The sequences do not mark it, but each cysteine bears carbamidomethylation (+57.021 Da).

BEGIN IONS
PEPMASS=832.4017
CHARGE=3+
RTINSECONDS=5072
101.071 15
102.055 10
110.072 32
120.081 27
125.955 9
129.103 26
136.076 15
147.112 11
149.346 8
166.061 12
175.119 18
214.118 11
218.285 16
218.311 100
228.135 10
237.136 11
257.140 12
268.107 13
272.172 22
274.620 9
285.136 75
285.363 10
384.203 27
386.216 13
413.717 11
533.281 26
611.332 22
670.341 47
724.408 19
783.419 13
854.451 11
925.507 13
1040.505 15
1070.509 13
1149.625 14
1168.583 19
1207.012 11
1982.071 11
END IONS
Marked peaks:
  285.14 b2
  670.34 y5
  110.07 H immonium
  120.08 F immonium
  384.20 b3
  533.28 y4
  272.17 y2
  611.33 b5
  1168.58 y11
  724.41 b6
  175.12 y1
  101.07 Q immonium
  1070.51 b9
  386.22 y3
  783.42 y6
  925.51 y8
  257.14 a2
  237.14 internal HV
  854.45 y7
  214.12 internal VN
  102.06 E immonium
  228.14 internal NL
Proposed peptide: FHVNLLCGEEQGADAALHFNPR
Certainty: almost certain, 99%
Formula: C109H163N33O33S | Precursor mass error: +0.8 ppm | Cleavages seen: 14 of 21 | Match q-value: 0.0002 | Protein: Galectin-7 (Lgals7, O54974) | Species: Mus musculus | Order not fixed by the main ion series: F1-H2, N4-L5, C7-E9, E10-Q11, G12-D14

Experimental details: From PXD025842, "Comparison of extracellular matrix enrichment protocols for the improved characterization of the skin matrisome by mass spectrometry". Origin (species): Mus musculus. Sample details: material: back skin; extract: enzymatic decellularization (phospholipase A2). The proteins underwent trypsin digestion. Spectrometer: Q Exactive HF.